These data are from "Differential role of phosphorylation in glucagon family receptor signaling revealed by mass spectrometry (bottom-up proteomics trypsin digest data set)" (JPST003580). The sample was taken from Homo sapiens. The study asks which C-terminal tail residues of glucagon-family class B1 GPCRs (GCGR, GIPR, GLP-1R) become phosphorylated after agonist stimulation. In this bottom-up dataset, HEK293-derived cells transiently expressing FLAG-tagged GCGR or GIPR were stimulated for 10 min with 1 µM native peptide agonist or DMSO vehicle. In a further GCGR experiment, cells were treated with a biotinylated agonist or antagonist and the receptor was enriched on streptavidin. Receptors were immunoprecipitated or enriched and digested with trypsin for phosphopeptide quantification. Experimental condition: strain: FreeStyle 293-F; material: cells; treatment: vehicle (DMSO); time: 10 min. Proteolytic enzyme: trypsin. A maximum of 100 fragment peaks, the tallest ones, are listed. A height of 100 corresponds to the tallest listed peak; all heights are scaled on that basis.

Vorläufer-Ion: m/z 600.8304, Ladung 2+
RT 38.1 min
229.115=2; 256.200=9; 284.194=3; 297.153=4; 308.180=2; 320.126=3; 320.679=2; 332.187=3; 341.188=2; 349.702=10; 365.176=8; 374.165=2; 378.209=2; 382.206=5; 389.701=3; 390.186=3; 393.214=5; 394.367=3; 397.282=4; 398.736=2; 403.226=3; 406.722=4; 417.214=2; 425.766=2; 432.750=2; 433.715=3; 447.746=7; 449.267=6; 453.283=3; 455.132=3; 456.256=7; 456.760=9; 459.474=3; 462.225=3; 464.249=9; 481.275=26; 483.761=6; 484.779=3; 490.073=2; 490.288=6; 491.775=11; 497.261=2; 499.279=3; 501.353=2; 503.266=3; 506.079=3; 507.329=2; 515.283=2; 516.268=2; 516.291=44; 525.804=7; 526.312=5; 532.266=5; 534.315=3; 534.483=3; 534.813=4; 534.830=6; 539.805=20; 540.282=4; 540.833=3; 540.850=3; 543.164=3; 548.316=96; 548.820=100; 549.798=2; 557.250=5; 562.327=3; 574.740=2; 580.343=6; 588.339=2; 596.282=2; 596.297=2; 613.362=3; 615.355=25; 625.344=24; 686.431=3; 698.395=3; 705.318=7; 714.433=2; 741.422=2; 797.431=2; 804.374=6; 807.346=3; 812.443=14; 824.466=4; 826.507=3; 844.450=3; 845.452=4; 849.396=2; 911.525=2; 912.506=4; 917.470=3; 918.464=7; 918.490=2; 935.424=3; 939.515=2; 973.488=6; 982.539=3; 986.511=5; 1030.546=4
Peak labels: 462.225 (y4); 705.318 (y6); 804.374 (y7); 917.470 (y8); 1030.546 (y9); 284.194 (b2); 397.282 (b3); 374.165 (y3-17); 256.200 (a2)
Sequence: [Carbamidomethyl]-LLIVQDASER
Probability correct: 40%
Close rivals: none of these (60%)